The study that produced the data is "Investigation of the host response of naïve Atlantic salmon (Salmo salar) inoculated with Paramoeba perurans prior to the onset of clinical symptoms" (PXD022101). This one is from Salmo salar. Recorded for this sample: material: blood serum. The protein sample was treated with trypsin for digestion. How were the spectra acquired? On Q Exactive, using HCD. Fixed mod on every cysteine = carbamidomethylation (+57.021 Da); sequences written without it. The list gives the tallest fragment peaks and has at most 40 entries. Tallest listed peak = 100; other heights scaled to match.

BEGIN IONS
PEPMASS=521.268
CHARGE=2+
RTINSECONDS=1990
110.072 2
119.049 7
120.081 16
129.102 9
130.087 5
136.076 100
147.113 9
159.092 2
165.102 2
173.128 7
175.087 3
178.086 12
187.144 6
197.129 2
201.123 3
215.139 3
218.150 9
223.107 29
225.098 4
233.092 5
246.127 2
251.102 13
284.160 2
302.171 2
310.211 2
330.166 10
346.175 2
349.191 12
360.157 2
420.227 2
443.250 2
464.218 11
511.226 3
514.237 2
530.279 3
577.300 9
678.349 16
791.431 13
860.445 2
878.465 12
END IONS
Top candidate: YSLTLDMAK, probability 0.99
Modified residues: none
Calculated monoisotopic mass: 1040.5212 Da
Share of listed intensity explained: 81%
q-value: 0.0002
Protein match: CD44 antigen (cd44b, A0A1S3ML13)
Organism: Salmo salar
Order not shown by the fragments: none
Marked peaks:
mz,ion
147.11,y1
218.15,y2
349.19,y3
464.22,y4
577.30,y5
678.35,y6
791.43,y7
878.47,y8
251.10,b2
129.10,y1-18
130.09,y1-17
201.12,y2-17
233.09,b2-18
346.18,b3-18
223.11,a2
187.14,LT-28 internal
197.13,LT-18 internal
215.14,LT internal
284.16,SLT-18 internal
302.17,SLT internal
330.17,TLD internal
360.16,LDM internal
443.25,LTLD internal
136.08,imm(Y)